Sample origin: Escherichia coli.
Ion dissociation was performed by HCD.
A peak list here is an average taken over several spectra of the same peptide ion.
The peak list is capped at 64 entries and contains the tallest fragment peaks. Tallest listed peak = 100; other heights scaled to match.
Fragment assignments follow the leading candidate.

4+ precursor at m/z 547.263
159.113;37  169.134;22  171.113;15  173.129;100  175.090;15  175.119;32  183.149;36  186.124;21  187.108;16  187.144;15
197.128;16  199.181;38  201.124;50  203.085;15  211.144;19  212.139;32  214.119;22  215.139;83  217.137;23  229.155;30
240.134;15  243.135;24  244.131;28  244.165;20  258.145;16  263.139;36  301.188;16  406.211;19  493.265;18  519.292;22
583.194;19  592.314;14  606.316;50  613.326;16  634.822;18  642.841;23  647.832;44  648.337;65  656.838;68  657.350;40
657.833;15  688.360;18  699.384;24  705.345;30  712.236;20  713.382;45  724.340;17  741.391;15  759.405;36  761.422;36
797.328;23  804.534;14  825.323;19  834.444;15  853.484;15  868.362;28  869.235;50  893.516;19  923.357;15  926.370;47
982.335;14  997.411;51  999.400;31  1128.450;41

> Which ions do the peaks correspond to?
y1 +R: 175.119
y3 +C(+305.07)E: 712.236
y4 +I: 825.323
y5 +T: 926.370
y6 +A: 997.411
y7 +M: 1128.450
b2 +GK: 186.124
b6: 688.360
b7 +A: 759.405
b7-H2O: 741.391

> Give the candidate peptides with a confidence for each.
1. GKYPLEAVSIMATIC(+305.07)ER 0.99

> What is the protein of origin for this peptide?
Pyruvate kinase I (pykF, P0AD61), residues 318 to 334.

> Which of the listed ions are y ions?
y1, y3, y4, y5, y6 and y7.

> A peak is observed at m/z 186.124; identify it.
The signal at m/z 186.124 corresponds to b2, namely the first 2 residues (GK), charge 1+.

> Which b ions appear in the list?
b2, b6 and b7.